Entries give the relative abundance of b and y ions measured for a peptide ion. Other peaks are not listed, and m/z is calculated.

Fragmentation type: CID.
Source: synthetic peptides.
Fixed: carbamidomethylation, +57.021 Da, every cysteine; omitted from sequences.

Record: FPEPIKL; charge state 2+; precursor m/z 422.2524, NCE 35
132.102	50	y1+
245.128	140	b2+
260.197	130	y2+
300.192	50	y5++
348.718	999	y6++
356.705	70	b6++
374.171	160	b3+
470.334	290	y4+
471.224	70	b4+
584.308	180	b5+
599.376	250	y5+
696.429	180	y6+
712.403	160	b6+

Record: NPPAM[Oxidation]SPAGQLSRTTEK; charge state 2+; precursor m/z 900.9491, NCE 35
478.251	20	y4+
510.278	20	y9++
527.228	20	b5+
594.323	10	y11++
614.260	30	b6+
634.352	20	y5+
711.313	10	b7+
721.384	50	y6+
746.875	10	y14++
763.375	310	b15++
782.350	20	b8+
795.401	719	y15++
827.896	200	b16++
834.468	90	y7+
839.372	30	b9+
843.928	999	y16++
962.527	10	y8+
967.430	10	b10+
1019.548	40	y9+
1080.514	20	b11+
1090.585	10	y10+
1187.638	150	y11+
1274.670	90	y12+
1323.647	20	b13+
1421.705	20	y13+
1492.742	60	y14+
1525.743	40	b15+
1589.795	90	y15+

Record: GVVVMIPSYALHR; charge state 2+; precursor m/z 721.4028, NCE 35
256.166	40	b3+
312.178	20	y2+
355.234	40	b4+
422.227	30	y7++
425.262	20	y3+
478.769	10	y8++
486.274	160	b5+
496.299	20	y4+
544.289	30	y9++
593.824	110	y10++
599.359	230	b6+
643.358	80	y11++
659.362	10	y5+
692.892	40	y12++
696.411	10	b7+
746.394	20	y6+
843.447	999	y7+
956.531	210	y8+
1017.544	10	b10+
1087.572	160	y9+
1186.640	40	y10+
1267.687	10	b12+

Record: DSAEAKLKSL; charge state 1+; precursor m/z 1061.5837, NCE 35
403.146	40	b4+
460.313	10	y4+
474.183	190	b5+
588.408	60	y5+
602.278	150	b6+
659.445	110	y6+
715.362	999	b7+
788.488	30	y7+
843.457	509	b8+
859.525	30	y8+
930.489	270	b9+
946.557	270	y9+

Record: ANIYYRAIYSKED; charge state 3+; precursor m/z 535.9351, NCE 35
186.087	120	b2+
299.171	100	b3+
321.142	40	y5++
377.685	20	y6++
391.182	40	y3+
413.203	20	y7++
426.722	50	b7++
462.235	70	b4+
478.214	80	y4+
483.264	260	b8++
491.254	90	y8++
564.795	40	b9++
572.785	370	y9++
608.311	20	b10++
625.298	10	b5+
641.278	340	y5+
654.317	809	y10++
710.859	999	y11++
736.880	30	b12++
754.362	20	y6+
767.880	30	y12++
825.399	20	y7+
852.436	40	b7+
965.520	20	b8+

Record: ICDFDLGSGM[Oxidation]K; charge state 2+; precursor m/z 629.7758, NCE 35
274.122	220	b2+
351.170	40	y3+
389.149	160	b3+
438.202	70	y4+
495.223	310	y5+
536.217	50	b4+
573.234	470	y10++
608.307	200	y6+
651.244	140	b5+
723.334	210	y7+
764.328	110	b6+
821.350	30	b7+
870.403	240	y8+
908.382	30	b8+
985.430	999	y9+
1112.439	30	b10+
1145.460	100	y10+

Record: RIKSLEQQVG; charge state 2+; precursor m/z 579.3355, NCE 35
270.192	100	b2+
303.166	20	y3+
364.227	40	b6++
398.287	140	b3+
428.256	60	b7++
431.225	30	y4+
485.319	60	b4+
492.285	280	b8++
501.285	20	y9++
541.819	999	b9++
560.267	20	y5+
598.404	100	b5+
727.446	230	b6+
760.384	20	y7+
855.505	200	b7+
888.479	20	y8+
983.563	50	b8+

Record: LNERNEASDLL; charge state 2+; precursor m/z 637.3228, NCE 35
228.134	10	b2+
245.186	60	y2+
360.213	20	y3+
414.204	20	b7++
447.245	40	y4+
457.720	20	b8++
513.278	40	b4+
515.233	639	b9++
518.282	40	y5+
523.759	30	y9++
571.775	999	b10++
580.781	30	y10++
627.321	30	b5+
756.363	80	b6+
761.368	40	y7+
827.401	160	b7+
914.433	110	b8+
917.469	20	y8+
1029.460	280	b9+
1046.511	30	y9+
1142.544	40	b10+

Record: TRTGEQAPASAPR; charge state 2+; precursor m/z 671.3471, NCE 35
258.156	140	b2+
272.172	180	y2+
299.669	60	y6++
343.209	120	y3+
359.204	40	b3+
372.685	40	b7++
399.217	40	y8++
416.225	80	b4+
421.212	20	b8++
430.241	100	y4+
463.738	20	y9++
492.249	60	y10++
500.246	60	b10++
501.278	140	y5+
535.765	40	b11++
542.773	60	y11++
545.268	859	b5+
584.291	80	b12++
598.331	999	y6+
620.823	220	y12++
673.326	20	b6+
744.363	440	b7+
797.426	919	y8+
841.416	60	b8+
912.453	160	b9+
926.469	80	y9+
983.490	380	y10+
999.485	200	b10+
1070.522	699	b11+
1084.538	759	y11+
1167.575	200	b12+

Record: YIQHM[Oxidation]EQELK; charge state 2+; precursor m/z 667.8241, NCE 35
260.197	459	y2+
277.155	189	b2+
389.239	243	y3+
405.213	270	b3+
409.679	108	b6++
465.721	216	y7++
473.708	189	b7++
517.298	594	y4+
529.750	378	y8++
538.229	513	b8++
542.272	189	b4+
586.292	837	y9++
594.771	135	b9++
646.341	405	y5+
689.308	81	b5+
793.376	702	y6+
818.350	378	b6+
930.435	999	y7+
946.409	135	b7+
1058.494	864	y8+
1075.451	810	b8+
1188.535	837	b9+

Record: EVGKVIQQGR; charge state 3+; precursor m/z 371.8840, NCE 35
175.119	10	y1+
180.603	20	y3++
232.140	120	y2+
244.632	230	y4++
301.174	130	y5++
313.697	10	b6++
350.709	450	y6++
360.199	609	y3+
377.727	20	b7++
414.756	30	y7++
443.267	999	y8++
488.258	470	y4+

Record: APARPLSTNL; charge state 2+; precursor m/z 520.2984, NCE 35
169.097	42	b2+
240.134	28	b3+
246.145	211	y2+
247.148	14	b5++
303.690	28	b6++
347.193	141	y3+
396.235	394	b4+
397.730	98	b8++
434.225	127	y4+
454.751	999	b9++
484.780	492	y9++
493.288	42	b5+
606.372	464	b6+
644.361	295	y6+
693.404	310	b7+
794.452	464	b8+
800.462	70	y7+
871.500	169	y8+
908.495	113	b9+